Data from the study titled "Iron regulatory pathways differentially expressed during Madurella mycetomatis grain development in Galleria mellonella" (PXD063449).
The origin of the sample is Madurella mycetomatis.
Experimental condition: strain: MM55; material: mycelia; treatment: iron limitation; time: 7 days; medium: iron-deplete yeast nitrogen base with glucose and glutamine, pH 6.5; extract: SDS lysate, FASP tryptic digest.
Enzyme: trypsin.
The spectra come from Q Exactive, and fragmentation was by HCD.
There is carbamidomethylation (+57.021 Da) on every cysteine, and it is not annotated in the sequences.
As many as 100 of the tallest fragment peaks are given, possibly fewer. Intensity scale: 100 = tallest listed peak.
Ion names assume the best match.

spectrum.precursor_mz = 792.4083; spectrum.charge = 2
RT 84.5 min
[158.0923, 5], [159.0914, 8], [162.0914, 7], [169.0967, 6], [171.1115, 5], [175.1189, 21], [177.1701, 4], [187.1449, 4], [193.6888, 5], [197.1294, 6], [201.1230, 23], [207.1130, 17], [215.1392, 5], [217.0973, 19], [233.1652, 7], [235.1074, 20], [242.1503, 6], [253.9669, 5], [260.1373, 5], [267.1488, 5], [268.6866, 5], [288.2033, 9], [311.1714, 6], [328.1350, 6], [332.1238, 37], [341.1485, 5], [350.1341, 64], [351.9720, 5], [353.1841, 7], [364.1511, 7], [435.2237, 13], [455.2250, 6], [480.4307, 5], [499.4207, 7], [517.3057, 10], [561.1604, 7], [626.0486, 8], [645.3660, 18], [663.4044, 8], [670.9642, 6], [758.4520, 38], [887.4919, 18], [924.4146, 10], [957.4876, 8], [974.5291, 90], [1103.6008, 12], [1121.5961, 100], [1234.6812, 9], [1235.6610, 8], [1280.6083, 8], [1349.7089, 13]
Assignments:
1121.5961: y9
974.5291: y8
350.1341: b3
758.4520: y6
332.1238: b3-H2O
175.1189: y1
235.1074: b2
217.0973: b2-H2O
645.3660: y5
887.4919: y7
207.1130: a2
1349.7089: y11
517.3057: y4
1234.6812: y10
288.2033: y2
364.1511: internal-FSE
242.1503: internal-LQ
197.1294: internal-TL-H2O
158.0923: y1-NH3
215.1392: internal-TL
187.1449: internal-TL-CO
Proposed sequence: FSDIFSELQQTLR - 99%
Modifications: none | Monoisotopic mass: 1582.7991 Da | Backbone bonds with an ion: 10 of 12 | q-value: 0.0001 | Protein match: Phospho-2-dehydro-3-deoxyheptonate aldolase (MMYC01_200240, A0A175WHE6) | Residues: 391-403 | Species: Madurella mycetomatis | Observed mass: 1582.802 Da | Order not shown by the fragments: F1-S2, Q10-T11